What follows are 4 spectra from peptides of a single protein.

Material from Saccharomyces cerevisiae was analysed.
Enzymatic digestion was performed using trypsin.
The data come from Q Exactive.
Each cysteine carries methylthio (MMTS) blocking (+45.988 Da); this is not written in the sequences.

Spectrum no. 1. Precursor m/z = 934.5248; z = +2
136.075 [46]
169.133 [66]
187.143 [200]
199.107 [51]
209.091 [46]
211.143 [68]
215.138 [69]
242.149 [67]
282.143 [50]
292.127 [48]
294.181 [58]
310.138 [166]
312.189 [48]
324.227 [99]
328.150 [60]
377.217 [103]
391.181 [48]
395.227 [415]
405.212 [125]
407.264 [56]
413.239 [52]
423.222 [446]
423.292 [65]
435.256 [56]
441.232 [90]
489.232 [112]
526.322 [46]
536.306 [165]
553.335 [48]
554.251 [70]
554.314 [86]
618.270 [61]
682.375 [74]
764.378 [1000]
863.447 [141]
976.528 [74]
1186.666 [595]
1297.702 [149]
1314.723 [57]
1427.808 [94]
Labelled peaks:
ion	m/z
y3	391.18
y6	764.38
y7	863.45
y8	976.53
y10	1186.67
y11	1314.72
y12	1427.81
b3	328.15
b4	441.23
b5	554.31
b6	682.38
y11-NH3	1297.70
b2-H2O	209.09
b3-H2O	310.14
b4-H2O	423.22
b5-H2O	536.31
a2	199.11
a4	413.24
a5	526.32
TI-CO internal	187.14
PL internal	211.14
TI internal	215.14
LQ internal	242.15
PTI-H2O internal	294.18
PTI internal	312.19
PLL internal	324.23
PLLV internal	423.29
PLYD internal	489.23
PTILQ internal	553.34
PLYDE internal	618.27
Imm-Y	136.08
Candidate: EPTILQPLLVPLYDEK
Certainty: 99%

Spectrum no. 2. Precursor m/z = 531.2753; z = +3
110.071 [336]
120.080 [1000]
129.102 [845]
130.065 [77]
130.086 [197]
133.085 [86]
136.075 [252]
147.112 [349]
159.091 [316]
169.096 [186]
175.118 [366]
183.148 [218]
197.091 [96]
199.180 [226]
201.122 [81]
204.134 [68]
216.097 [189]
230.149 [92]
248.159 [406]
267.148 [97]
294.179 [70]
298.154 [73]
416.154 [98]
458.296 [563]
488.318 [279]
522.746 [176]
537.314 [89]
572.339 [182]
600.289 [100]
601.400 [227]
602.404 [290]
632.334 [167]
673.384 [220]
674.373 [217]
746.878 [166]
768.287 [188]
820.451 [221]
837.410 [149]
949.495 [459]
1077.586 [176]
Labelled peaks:
ion	m/z
y1	147.11
y2	248.16
y4	458.30
y5	572.34
y6	673.38
y7	820.45
y8	949.50
y9	1077.59
y10++	632.33
y12++	746.88
y1-H2O	129.10
y1-NH3	130.09
y2-H2O	230.15
b2-NH3	197.09
TN internal	216.10
NDW internal	416.15
Imm-F	120.08
Imm-W	159.09
Candidate: VNDWKEFTNPITK
Certainty: 99%

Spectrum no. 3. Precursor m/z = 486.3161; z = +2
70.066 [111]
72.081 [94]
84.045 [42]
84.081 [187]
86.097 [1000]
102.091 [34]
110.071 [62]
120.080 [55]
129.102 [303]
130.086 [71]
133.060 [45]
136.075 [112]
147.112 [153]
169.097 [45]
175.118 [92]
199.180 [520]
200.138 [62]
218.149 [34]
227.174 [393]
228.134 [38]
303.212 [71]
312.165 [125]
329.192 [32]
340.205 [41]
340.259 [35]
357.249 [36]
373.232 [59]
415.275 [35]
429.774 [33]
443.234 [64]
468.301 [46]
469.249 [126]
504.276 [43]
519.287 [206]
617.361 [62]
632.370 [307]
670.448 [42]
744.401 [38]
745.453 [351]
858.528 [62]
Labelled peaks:
ion	m/z
y1	147.11
y2	303.21
y4	519.29
y5	632.37
y6	745.45
y6++	373.23
y7	858.53
y7++	429.77
b2	227.17
b3	340.26
y1-H2O	129.10
y1-NH3	130.09
a2	199.18
Imm-K-NH3	84.08
Imm-L/I	86.10
Candidate: ILIITDRK
Certainty: 99%

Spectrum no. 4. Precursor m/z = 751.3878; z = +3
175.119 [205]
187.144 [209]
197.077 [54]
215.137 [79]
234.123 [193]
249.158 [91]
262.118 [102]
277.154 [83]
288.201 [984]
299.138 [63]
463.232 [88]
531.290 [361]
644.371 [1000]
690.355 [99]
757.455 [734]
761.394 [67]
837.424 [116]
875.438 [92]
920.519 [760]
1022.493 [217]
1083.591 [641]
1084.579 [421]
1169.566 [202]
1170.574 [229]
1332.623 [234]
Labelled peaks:
ion	m/z
y1	175.12
y2	288.20
y4	531.29
y5	644.37
y6	757.46
y7	920.52
y8	1083.59
b7	761.39
b8	875.44
b9	1022.49
b10	1169.57
b11	1332.62
NF-CO internal	234.12
YL-CO internal	249.16
NF internal	262.12
YL internal	277.15
PEHV internal	463.23
PEHVIN internal	690.36
b10 isotope	1170.57
Candidate: GQPEHVINFFYYLIQDLR
Certainty: 99%

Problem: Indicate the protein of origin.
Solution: Glutamate synthase [NADH] (GLT1, Q12680).